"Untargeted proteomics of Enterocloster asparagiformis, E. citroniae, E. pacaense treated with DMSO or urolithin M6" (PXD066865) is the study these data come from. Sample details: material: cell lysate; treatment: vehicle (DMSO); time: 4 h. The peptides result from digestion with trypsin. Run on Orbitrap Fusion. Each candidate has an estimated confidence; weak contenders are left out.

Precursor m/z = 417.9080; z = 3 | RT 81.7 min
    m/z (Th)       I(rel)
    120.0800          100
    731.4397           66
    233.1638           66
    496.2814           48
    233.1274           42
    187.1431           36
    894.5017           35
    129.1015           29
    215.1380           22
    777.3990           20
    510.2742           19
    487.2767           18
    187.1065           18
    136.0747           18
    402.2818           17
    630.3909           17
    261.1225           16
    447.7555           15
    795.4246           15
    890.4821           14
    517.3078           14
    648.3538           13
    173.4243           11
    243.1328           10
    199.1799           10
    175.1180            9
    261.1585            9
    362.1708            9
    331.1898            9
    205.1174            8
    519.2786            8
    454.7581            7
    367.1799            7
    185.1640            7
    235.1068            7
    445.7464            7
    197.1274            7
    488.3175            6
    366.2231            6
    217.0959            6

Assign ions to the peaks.
175.1180,y1
402.2818,y3
517.3078,y4
630.3909,y5
731.4397,y6
366.2231,y6++
894.5017,y7
447.7555,y7++
496.2814,y8++
331.1898,y8+++
261.1585,b2
487.2767,y8-H2O++
233.1638,a2
187.1431,int. TL-CO
197.1274,int. TL-H2O
215.1380,int. TL
233.1274,int. PY-CO
261.1225,int. PY
362.1708,int. PYT
120.0800,immonium F
136.0747,immonium Y

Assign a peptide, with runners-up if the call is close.
FIPYTLDKVR
Confidence in the match: very strong, 99%